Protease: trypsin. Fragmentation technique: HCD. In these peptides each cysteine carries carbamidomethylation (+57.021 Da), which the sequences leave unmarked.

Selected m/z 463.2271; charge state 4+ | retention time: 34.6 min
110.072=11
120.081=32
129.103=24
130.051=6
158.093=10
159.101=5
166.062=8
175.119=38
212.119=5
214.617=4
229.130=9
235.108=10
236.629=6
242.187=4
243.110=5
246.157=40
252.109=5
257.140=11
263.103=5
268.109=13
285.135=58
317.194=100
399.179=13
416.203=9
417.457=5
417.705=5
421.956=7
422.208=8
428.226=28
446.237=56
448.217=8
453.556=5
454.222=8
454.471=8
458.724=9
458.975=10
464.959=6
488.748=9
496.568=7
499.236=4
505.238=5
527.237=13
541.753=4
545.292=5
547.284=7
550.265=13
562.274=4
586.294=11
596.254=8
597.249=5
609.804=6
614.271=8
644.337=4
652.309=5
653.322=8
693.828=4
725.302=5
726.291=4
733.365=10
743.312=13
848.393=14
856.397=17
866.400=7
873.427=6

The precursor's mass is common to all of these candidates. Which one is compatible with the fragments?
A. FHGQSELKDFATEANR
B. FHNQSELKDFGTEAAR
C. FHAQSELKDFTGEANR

Answer: B

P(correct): 0.99
Marked peaks: 175.119 y1, 246.157 y2, 317.194 y3, 159.101 y3++, 446.237 y4, 547.284 y5, 866.400 y8, 285.135 b2, 399.179 b3, 527.237 b4, 614.271 b5, 743.312 b6, 856.397 b7, 550.265 b9++, 416.203 b10+++, 652.309 b11++, 158.093 y1-NH3, 229.130 y2-NH3, 428.226 y4-H2O, 214.617 y4-H2O++, 586.294 y6-H2O, 733.365 y7-H2O, 848.393 y8-H2O, 488.748 y9-H2O++, 545.292 y10-H2O++, 653.322 y12-H2O++, 596.254 b5-H2O, 597.249 b5-NH3, 725.302 b6-H2O, 726.291 b6-NH3, 541.753 b9-NH3++, 693.828 b12-H2O++, 257.140 a2, 458.724 precursor-H2O++++, 458.975 precursor-NH3++++, 235.108 internal DF-CO, 242.187 internal LK, 243.110 internal NQ, 252.109 internal HN, 263.103 internal DF, 448.217 internal KDFG, 110.072 imm H, 120.081 imm F